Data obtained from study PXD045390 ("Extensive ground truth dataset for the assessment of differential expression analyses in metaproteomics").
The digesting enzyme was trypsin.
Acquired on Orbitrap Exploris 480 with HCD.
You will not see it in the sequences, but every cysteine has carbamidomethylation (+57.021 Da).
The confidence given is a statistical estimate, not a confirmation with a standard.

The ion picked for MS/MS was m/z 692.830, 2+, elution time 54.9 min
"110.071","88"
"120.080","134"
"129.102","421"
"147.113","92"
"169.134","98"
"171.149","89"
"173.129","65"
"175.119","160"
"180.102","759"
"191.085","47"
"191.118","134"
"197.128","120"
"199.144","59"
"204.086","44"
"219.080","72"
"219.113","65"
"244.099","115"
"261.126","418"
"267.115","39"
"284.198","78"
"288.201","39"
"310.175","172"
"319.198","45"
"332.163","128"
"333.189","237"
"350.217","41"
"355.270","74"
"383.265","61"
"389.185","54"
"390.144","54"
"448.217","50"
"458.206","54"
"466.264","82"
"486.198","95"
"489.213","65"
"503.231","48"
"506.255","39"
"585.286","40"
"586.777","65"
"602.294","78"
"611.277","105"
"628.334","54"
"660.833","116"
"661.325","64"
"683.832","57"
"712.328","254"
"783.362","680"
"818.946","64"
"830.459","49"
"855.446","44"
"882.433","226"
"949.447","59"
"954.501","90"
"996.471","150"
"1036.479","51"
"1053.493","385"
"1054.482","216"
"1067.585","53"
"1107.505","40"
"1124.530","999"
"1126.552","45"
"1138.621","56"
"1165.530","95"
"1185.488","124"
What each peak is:
* 175.12 = y1 +R
* 333.19 = y3 +GT
* 448.22 = y4 +D
* 611.28 = y5 +Y
* 712.33 = y6 +T
* 783.36 = y7 +A
* 882.43 = y8 +V
* 996.47 = y9 +N
* 1053.49 = y10 +G
* 1124.53 = y11 +A
* 261.13 = b2 +IM[Oxidation]
* 332.16 = b3 +A
* 389.19 = b4 +G
* 503.23 = b5 +N
* 602.29 = b6 +V
* 1036.48 = y10-NH3
* 1107.51 = y11-NH3
* 197.13 = b2-CH4SO
* 486.20 = b5-NH3
* 660.83 = parent-CH4SO²⁺
* 191.09 = int. M[Oxidation]A-CO
* 219.08 = int. M[Oxidation]A
* 390.14 = int. M[Oxidation]AGN
Candidate: IM[Oxidation]AGNVATYDGTR
Confidence: 0.99
PTMs: oxidation on M2; Cleavages seen: 10 of 12; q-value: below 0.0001; Measured neutral mass: 1383.645 Da; Stretches of unproven order: I1-M2, G11-T12